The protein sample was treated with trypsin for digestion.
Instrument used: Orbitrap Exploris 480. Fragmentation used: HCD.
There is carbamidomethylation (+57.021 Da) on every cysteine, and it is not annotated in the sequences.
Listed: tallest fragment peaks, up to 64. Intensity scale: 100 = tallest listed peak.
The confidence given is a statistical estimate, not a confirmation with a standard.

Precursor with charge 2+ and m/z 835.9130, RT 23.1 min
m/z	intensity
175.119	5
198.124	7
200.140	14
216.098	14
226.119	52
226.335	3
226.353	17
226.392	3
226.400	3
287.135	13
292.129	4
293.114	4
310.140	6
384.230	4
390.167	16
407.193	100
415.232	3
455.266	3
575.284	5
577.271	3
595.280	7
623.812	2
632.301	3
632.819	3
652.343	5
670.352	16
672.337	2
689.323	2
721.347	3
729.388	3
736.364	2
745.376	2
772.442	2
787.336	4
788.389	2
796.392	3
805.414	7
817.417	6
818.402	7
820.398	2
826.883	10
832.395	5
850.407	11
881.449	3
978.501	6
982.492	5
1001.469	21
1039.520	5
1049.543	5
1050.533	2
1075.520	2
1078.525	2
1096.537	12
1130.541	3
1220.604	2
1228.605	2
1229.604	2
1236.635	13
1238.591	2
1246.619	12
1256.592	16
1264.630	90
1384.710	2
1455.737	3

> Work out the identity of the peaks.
{"198.124": "internal PQ-CO", "200.140": "internal AK", "216.098": "b2", "226.119": "internal PQ", "287.135": "b3", "292.129": "y2-H2O", "293.114": "y2-NH3", "310.140": "y2", "390.167": "y3-NH3", "407.193": "y3", "415.232": "b4", "575.284": "y5", "623.812": "b15-H2O++", "632.301": "y6", "632.819": "b15++", "652.343": "b7-H2O", "670.352": "b7", "672.337": "b16-H2O++", "689.323": "y7", "736.364": "b17-H2O++", "745.376": "b17++", "881.449": "b10", "982.492": "b11", "1001.469": "y11", "1039.520": "b12", "1078.525": "b13-H2O", "1096.537": "b13", "1236.635": "a15", "1238.591": "y14-H2O", "1246.619": "b15-H2O", "1256.592": "y14", "1264.630": "b15", "1455.737": "y16"}

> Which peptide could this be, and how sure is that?
#1 SQAKPGTPGGTGGPAPQY [99%]